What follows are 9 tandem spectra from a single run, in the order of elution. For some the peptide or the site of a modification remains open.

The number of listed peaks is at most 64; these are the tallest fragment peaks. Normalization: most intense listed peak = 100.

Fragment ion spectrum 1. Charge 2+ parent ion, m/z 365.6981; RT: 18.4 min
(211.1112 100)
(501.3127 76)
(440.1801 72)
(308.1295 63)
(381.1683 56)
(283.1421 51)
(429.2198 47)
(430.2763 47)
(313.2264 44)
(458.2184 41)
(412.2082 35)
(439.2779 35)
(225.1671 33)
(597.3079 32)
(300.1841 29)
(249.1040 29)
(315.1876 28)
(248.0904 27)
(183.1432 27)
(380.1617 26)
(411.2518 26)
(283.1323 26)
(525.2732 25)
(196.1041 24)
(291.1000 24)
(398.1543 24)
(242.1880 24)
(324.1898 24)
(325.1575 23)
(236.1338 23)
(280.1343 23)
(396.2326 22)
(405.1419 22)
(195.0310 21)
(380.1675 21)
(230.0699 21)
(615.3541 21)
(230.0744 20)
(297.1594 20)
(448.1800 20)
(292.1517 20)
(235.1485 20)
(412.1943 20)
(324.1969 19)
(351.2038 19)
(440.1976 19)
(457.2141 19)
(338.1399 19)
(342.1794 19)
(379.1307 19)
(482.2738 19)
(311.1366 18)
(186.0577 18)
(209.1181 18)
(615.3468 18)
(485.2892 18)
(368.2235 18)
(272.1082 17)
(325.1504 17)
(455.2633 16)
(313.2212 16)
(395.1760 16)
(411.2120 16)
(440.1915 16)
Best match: DNARLAA (fairly confident, 90%)
Order not fixed by the main ion series: L5-A7
Fragment annotation: 430.2763 is y4; 501.3127 is y5; 615.3541 is y6; 230.0744 is b2; 457.2141 is b4; 440.1915 is b4-17; 429.2198 is a4

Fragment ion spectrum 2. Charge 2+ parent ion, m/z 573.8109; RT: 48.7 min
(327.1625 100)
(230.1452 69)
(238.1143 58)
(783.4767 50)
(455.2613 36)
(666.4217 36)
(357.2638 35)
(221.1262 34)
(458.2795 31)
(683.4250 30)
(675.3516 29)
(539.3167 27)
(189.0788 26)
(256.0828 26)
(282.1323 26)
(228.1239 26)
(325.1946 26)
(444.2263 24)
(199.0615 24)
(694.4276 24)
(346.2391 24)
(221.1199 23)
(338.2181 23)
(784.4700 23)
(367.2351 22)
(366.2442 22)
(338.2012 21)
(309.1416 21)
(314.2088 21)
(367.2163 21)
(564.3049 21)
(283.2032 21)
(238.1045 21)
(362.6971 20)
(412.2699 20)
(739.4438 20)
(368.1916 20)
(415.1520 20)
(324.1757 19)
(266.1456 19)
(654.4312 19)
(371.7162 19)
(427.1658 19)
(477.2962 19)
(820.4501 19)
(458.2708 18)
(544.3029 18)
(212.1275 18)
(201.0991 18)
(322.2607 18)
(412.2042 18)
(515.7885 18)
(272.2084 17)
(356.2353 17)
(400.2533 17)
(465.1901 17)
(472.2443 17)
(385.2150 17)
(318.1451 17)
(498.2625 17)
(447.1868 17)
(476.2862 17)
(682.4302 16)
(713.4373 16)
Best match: DRLLIAGTNSS (fairly confident, 90%)
Order not fixed by the main ion series: D1-L3, L4-A6, T8-S11
Fragment annotation: 465.1901 is y5; 385.2150 is b3; 682.4302 is b6; 739.4438 is b7; 447.1868 is y5-18; 368.1916 is b3-17; 654.4312 is a6

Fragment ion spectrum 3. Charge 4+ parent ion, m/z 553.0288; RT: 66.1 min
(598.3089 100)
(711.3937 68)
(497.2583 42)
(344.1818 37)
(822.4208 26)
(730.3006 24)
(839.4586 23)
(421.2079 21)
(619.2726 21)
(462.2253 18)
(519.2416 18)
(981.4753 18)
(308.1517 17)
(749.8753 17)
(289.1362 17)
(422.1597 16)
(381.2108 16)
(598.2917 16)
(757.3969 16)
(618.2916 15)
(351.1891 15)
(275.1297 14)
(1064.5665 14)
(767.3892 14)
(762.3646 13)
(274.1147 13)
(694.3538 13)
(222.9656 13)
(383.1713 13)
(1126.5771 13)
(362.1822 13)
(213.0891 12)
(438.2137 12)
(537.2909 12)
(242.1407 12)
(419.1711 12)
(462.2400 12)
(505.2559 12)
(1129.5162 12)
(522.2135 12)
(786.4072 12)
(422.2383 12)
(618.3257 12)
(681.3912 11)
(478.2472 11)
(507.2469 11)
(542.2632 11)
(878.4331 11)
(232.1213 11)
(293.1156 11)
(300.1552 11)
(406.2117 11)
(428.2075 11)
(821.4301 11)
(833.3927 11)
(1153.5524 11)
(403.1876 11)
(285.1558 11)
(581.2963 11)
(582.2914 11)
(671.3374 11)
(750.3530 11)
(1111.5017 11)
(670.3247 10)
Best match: DNKGTAVAIC[+45.9877]RRIGIFGQDE (tentative, 60%)
Fragment annotation: 878.4331 is y8; 670.3247 is y11^2; 762.3646 is y13^2; 757.3969 is b8

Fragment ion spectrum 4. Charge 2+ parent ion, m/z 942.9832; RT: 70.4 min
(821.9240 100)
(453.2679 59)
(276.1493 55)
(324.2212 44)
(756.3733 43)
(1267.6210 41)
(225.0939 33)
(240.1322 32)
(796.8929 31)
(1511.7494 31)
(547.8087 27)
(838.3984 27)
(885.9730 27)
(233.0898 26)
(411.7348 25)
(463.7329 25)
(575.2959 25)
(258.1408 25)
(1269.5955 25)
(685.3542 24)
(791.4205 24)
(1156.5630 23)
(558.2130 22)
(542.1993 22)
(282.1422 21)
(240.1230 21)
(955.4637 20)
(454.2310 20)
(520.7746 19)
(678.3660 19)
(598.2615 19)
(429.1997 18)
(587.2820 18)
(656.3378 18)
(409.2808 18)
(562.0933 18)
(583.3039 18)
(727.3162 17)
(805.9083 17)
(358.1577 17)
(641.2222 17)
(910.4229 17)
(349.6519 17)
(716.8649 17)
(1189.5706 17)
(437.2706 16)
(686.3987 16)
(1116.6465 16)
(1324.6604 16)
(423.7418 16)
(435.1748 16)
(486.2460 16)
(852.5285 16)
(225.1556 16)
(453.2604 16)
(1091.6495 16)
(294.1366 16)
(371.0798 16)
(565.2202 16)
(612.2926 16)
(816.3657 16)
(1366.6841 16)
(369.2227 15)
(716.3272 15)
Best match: DKPLLEKSHC[+45.9877]IAEVEK (tentative, 60%)
Fragment annotation: 575.2959 is y5; 1189.5706 is y10; 258.1408 is y2-18; 796.8929 is b14-17^2

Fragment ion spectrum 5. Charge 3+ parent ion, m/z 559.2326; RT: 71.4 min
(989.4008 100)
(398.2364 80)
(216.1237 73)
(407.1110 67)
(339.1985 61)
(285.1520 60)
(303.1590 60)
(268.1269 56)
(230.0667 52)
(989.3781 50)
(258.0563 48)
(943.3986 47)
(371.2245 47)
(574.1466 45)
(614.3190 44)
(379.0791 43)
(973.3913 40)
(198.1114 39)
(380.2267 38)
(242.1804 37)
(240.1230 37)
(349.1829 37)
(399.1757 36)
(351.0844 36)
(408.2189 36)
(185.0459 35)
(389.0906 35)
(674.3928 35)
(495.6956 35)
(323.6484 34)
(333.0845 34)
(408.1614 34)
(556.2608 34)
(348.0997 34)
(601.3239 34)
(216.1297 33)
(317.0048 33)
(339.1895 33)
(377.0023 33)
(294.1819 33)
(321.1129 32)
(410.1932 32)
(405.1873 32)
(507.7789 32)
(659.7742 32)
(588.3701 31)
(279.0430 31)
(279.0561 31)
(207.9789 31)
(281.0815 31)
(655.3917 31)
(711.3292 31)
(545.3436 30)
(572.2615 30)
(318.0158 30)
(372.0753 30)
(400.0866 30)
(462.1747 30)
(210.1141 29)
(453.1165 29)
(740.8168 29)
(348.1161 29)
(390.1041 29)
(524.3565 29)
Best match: DNQDTISSKLKEC[+45.9877]C[+45.9877] (fairly confident, 90%)
Fragment annotation: 574.1466 is y4; 408.1614 is y6^2; 989.4008 is y8; 659.7742 is y11^2

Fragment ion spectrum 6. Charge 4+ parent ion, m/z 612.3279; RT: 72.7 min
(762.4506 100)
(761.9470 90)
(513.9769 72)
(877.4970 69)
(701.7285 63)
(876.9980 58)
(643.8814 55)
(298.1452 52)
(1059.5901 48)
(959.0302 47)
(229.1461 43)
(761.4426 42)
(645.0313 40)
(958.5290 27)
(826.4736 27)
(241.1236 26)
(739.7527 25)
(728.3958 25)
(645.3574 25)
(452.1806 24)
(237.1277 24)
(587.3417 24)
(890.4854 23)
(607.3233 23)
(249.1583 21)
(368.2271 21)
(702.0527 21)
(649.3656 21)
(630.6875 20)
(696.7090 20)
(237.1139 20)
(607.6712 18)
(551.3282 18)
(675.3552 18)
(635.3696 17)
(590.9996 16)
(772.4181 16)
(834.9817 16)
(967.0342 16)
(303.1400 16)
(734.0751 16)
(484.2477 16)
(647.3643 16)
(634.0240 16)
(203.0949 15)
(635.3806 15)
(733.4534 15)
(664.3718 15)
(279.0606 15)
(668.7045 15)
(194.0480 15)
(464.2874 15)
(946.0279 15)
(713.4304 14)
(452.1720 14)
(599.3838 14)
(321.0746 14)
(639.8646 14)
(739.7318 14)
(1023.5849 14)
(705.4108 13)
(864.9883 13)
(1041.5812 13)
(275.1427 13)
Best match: DNNGLYTEPRPIGTRYLTRPL (fairly confident, 90%)
Order not fixed by the main ion series: D1-N2, Y6-T7, P9-R10, P11-R15, L17-L21
Fragment annotation: 599.3838 is y5; 762.4506 is y6; 643.8814 is y11^2; 513.9769 is y13^3; 834.9817 is y14^2; 967.0342 is y16^2; 645.0313 is y16^3; 1023.5849 is y17^2; 701.7285 is y18^3; 739.7527 is y19^3; 368.2271 is y3-17; 1059.5901 is y9-17; 635.3696 is y11-17^2; 713.4304 is y12-17^2; 761.4426 is y13-18^2; 761.9470 is y13-17^2; 826.4736 is y14-17^2; 876.9980 is y15-17^2; 958.5290 is y16-17^2; 877.4970 is y15-17^2 13C; 959.0302 is y16-17^2 13C

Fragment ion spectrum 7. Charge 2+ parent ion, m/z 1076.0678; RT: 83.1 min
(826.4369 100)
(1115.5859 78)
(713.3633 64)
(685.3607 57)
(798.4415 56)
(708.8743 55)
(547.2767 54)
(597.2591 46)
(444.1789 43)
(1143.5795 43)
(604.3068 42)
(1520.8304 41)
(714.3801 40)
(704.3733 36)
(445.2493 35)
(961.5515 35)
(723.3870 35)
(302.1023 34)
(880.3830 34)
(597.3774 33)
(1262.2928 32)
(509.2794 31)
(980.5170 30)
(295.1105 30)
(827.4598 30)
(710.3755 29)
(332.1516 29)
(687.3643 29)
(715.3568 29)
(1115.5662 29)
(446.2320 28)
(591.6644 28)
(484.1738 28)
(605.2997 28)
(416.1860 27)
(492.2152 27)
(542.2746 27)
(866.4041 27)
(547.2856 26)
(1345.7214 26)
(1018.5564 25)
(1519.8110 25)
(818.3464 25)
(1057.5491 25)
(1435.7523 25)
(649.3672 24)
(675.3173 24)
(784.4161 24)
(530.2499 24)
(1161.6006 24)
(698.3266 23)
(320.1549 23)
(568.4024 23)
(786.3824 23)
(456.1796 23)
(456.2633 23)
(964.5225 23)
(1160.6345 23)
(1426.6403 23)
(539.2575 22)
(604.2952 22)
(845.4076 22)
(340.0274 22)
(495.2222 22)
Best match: DDGRGLVLPGYKYLGPFNGL (fairly confident, 90%)
Order not fixed by the main ion series: D2-R4, G5-V7, P9-G10, K12-L14, P16-L20
Fragment annotation: 547.2856 is y5; 604.3068 is y6; 1018.5564 is y19^2; 444.1789 is b4; 713.3633 is b7; 826.4369 is b8; 980.5170 is b10; 1143.5795 is b11; 1520.8304 is y14-17; 484.1738 is b5-17; 597.2591 is b6-17; 708.8743 is b13-18^2; 416.1860 is a4; 685.3607 is a7; 798.4415 is a8; 1115.5859 is a11

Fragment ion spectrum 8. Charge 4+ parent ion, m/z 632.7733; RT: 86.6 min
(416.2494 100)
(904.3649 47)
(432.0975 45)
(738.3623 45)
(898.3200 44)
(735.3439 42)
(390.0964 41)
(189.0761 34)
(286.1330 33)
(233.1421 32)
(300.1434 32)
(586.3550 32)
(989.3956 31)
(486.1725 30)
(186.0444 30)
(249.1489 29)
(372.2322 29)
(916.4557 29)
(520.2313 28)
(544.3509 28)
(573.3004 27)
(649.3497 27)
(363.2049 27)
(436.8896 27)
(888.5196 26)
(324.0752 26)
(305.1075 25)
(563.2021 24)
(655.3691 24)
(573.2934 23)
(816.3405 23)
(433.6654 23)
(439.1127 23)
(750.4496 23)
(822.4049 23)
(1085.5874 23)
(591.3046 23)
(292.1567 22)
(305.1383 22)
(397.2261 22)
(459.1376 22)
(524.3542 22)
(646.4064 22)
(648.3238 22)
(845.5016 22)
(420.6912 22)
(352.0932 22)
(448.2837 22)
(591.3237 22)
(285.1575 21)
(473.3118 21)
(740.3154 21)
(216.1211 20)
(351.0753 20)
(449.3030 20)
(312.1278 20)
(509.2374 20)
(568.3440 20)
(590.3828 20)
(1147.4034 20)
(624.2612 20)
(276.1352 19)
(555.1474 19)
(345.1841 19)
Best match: DLAKYIC[+45.9877]DNQDTISSKLKEC[+45.9877]C[+45.9877] (tentative, 60%)
Fragment annotation: 989.3956 is y8; 591.3046 is b5; 573.3004 is b5-18

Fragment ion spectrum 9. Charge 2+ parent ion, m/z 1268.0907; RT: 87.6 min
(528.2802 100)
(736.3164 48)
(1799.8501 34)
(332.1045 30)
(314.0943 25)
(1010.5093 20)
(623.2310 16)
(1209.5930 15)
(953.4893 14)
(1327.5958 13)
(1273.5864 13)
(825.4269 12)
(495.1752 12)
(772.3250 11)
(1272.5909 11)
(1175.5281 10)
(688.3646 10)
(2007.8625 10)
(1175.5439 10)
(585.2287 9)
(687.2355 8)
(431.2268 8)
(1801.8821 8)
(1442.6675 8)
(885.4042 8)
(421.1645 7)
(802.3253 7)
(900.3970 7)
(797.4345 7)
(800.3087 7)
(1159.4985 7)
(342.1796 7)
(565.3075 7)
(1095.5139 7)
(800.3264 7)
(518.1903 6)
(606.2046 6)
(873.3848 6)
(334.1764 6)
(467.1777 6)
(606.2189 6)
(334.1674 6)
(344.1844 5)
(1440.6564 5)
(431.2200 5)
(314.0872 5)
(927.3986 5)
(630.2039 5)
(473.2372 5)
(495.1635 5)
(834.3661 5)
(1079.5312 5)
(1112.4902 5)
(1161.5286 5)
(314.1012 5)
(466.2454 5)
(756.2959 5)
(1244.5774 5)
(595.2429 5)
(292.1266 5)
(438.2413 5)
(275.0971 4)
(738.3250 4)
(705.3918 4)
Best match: DSEYQLPYVLGSAHQGC[+45.9877]LPPFPA (fairly confident, 90%)
Fragment annotation: 334.1764 is y3; 431.2268 is y4; 528.2802 is y5; 1112.4902 is y10; 1327.5958 is y13; 1440.6564 is y14; 1799.8501 is y17; 332.1045 is b3; 495.1752 is b4; 623.2310 is b5; 736.3164 is b6; 1095.5139 is b9; 2007.8625 is b18; 314.1012 is b3-18; 606.2046 is b5-17; 467.1777 is a4; 292.1266 is internal YQ; 342.1796 is internal PPF

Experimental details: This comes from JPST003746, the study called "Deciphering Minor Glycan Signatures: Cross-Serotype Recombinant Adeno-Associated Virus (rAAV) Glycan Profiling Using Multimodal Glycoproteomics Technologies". Conditions of this sample: organism: adeno-associated virus (recombinant vector); material: purified recombinant AAV vector preparation. The proteins had been digested by Asp-N. Instrument for these spectra: timsTOF fleX MALDI-2.